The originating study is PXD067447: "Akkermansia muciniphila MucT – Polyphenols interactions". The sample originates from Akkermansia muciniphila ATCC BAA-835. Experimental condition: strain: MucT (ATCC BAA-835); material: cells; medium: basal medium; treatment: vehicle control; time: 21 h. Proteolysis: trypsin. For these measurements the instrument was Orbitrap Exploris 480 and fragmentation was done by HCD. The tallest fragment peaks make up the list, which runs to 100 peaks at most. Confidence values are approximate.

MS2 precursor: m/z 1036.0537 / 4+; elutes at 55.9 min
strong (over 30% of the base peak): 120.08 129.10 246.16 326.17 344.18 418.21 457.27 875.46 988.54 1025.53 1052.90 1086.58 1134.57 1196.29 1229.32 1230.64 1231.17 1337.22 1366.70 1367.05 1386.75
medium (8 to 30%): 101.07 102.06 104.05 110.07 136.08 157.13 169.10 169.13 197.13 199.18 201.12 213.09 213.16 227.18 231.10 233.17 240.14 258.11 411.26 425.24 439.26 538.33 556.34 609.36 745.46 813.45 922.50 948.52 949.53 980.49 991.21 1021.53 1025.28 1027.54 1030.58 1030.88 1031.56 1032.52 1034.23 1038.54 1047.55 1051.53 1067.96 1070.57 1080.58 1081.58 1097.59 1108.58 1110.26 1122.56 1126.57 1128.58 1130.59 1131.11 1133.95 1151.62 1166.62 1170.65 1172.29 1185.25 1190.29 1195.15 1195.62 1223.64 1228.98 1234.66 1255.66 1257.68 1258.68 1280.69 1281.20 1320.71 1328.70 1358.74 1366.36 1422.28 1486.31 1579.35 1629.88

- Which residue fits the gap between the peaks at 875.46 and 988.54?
  A gap of 113.08 fits leucine or isoleucine (L/I), residue mass 113.08.

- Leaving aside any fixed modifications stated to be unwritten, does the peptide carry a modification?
  No reportable modification.

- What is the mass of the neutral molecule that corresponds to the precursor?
  First m/z − 1.00728, then × 4: 4140.186 Da.

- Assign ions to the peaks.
  101.07 -> imm Q, 102.06 -> a1+, 120.08 -> imm F, 199.18 -> internal LL-CO, 201.12 -> internal VT, 213.09 -> b2-H2O+, 213.16 -> internal LV, 227.18 -> internal LL, 231.10 -> b2+, 246.16 -> y2+, 258.11 -> y5-H2O++, 326.17 -> b3-H2O+, 344.18 -> b3+, 418.21 -> y4+, 439.26 -> b4-H2O+, 457.27 -> b4+, 538.33 -> b5-H2O+, 556.34 -> b5+, 609.36 -> b6-H2O+, 813.45 -> b8+, 875.46 -> y8+, 948.52 -> y27+++, 988.54 -> y9+, 991.21 -> y28+++, 1031.56 -> p-H2O++++, 1052.90 -> y30+++, 1070.57 -> y10-NH3+, 1080.58 -> y20++, 1086.58 -> y31+++, 1110.26 -> y32+++, 1131.11 -> y21++, 1133.95 -> y33+++, 1172.29 -> y34+++, 1195.15 -> y22++, 1228.98 -> y36+++, 1229.32 -> y36+++ M+1, 1328.70 -> y25-NH3++, 1337.22 -> y25++, 1386.75 -> y26++, 1422.28 -> y27++, 1486.31 -> y28++

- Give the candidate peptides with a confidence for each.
  ETLLVADAATGQQAVNVAQTFDRAVNVTGIVLTKLDGDAR, 0.99

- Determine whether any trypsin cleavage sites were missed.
  2: after R23 and K34.

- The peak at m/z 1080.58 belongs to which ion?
  Assignment for m/z 1080.58: y20++, i.e. the last 20 residues (FDRAVNVTGIVLTKLDGDAR), charge 2+.